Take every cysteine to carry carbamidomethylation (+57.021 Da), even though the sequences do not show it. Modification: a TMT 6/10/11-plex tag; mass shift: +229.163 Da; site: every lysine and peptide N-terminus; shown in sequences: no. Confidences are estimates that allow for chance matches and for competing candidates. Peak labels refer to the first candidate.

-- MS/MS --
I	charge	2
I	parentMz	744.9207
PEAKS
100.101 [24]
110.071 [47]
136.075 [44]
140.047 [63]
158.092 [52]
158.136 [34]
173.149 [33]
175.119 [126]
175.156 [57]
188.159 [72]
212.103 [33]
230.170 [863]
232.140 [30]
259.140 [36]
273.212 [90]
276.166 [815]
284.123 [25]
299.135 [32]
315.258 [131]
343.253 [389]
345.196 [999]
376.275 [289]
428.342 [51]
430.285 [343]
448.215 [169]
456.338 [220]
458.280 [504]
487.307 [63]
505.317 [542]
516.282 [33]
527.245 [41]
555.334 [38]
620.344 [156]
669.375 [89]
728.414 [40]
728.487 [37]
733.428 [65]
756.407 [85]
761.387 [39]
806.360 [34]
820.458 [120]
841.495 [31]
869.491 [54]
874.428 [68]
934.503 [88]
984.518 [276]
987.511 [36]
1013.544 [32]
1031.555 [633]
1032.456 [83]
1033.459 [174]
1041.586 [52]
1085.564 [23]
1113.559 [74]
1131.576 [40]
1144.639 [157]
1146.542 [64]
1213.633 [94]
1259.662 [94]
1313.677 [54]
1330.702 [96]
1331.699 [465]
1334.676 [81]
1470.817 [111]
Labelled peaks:
y1: 376.275
y2: 505.317
y3: 620.344
y4: 733.428
y5: 820.458
y6: 934.503
y7: 1031.555
y7++: 516.282
y8: 1144.639
b1: 345.196
b2: 458.280
b3: 555.334
b4: 669.375
b5: 756.407
b6: 869.491
b7: 984.518
b8: 1113.559
y2-H2O: 487.307
y7-H2O: 1013.544
a2: 430.285
a5: 728.414
a6: 841.495
a8: 1085.564
int(PN): 212.103
int(PNS): 299.135
int(PNSLD): 527.245
intact tag: 230.170
Putative peptide: DLPNSLDEK (confidence 99%)
Modified residues: only the fixed ones | Error: +2.1 ppm | Intensity explained: 58% | Bonds covered: 8 of 8 | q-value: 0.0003 | Protein: ADP-ribosylation factor-like protein 8B (NEMVEDRAFT_v1g236613, A7RT65) | Location: 133-141 | Species: Nematostella vectensis | Precursor neutral mass: 1487.827 Da

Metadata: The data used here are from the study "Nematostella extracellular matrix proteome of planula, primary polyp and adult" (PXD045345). The origin of the sample is Nematostella vectensis. Conditions of this sample: material: decellularized mesoglea (extracellular matrix). The proteins were cleaved with trypsin. Instrument of acquisition: Q Exactive.